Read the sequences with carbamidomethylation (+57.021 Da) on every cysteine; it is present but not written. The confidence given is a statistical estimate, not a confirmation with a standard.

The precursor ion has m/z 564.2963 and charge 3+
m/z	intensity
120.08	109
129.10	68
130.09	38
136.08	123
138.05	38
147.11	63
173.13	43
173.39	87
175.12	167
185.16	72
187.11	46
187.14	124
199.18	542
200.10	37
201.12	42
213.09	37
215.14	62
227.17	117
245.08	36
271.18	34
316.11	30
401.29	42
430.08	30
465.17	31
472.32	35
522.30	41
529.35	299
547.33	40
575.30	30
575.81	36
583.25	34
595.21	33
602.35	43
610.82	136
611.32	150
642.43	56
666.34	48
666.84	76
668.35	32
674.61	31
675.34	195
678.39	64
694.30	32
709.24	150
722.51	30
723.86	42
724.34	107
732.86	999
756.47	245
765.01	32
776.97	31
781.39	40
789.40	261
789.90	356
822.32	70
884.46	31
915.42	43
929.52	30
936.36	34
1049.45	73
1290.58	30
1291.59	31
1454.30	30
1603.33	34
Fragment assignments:
- 175.12: y1
- 199.18: a2
- 200.10: AQ internal
- 227.17: b2
- 245.08: DE internal
- 271.18: y2-17
- 316.11: DEA internal
- 401.29: y3
- 472.32: y4
- 529.35: y5
- 575.30: y11^2
- 575.81: y11^2+i
- 610.82: y12^2
- 611.32: y12^2+i
- 642.43: y6
- 666.34: y13-18^2
- 666.84: y13-18^2+i
- 675.34: y13^2
- 723.86: y14-18^2
- 724.34: b7-17
- 732.86: y14^2
- 756.47: y7
- 789.40: y15^2
- 789.90: y15^2+i
- 1049.45: b10
- 1290.58: b13
- 1291.59: b13+i
Ranking:
#1 LLDEAQAGDNIGALLR with a sodium ion in place of a proton (+21.982 Da) (unlocalised) (90%)
Observed mass: 1689.867 Da

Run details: The proteins had been digested by trypsin. Instrument used: Orbitrap Fusion. Fragmentation used: HCD.